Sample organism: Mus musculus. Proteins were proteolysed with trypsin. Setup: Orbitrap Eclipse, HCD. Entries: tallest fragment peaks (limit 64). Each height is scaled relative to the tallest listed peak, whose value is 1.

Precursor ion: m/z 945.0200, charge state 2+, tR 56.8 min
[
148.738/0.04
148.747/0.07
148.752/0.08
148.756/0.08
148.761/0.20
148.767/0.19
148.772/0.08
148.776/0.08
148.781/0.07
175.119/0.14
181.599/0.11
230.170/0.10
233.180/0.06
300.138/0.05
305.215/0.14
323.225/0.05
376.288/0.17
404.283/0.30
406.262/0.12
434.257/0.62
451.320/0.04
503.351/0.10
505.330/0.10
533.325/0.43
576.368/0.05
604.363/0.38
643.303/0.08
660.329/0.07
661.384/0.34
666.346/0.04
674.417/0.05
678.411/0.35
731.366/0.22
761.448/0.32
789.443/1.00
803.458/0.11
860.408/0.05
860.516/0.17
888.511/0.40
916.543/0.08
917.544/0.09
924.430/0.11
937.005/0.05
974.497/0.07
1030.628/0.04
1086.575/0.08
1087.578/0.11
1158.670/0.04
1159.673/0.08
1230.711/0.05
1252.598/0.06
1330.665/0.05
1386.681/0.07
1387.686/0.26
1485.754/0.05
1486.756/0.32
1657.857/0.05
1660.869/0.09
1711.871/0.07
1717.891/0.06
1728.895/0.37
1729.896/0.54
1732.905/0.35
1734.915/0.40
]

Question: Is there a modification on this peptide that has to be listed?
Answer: Yes - a TMTpro tag on the N-terminus.

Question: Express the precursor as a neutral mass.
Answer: That works out to 1888.025 Da: (m/z − 1.00728) × 2.

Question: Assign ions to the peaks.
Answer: y1 at 175.119; y5 at 660.329; y6 at 731.366; y7 at 860.408; y9 at 1086.575; y12 at 1386.681; y13 at 1485.754; b1 at 404.283; b2 at 503.351; b4 at 674.417; b5 at 803.458; b6 at 916.543; b8 at 1158.670; y5-NH3 at 643.303; a1 at 376.288; tag ion at 305.215; b6 iso1 at 917.544

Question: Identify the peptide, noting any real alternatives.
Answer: [TMTpro]-VVGNEIIEAPMAWR
ID confidence: firm
Other contenders: none found

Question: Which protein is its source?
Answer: Glycine amidinotransferase, mitochondrial (Gatm, Q9D964), residues 174 to 187.

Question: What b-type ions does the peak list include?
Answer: b1, b2, b4, b5, b6 and b8.

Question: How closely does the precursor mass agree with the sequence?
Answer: We calculate m/z 945.0173, so the error is +2.8 ppm.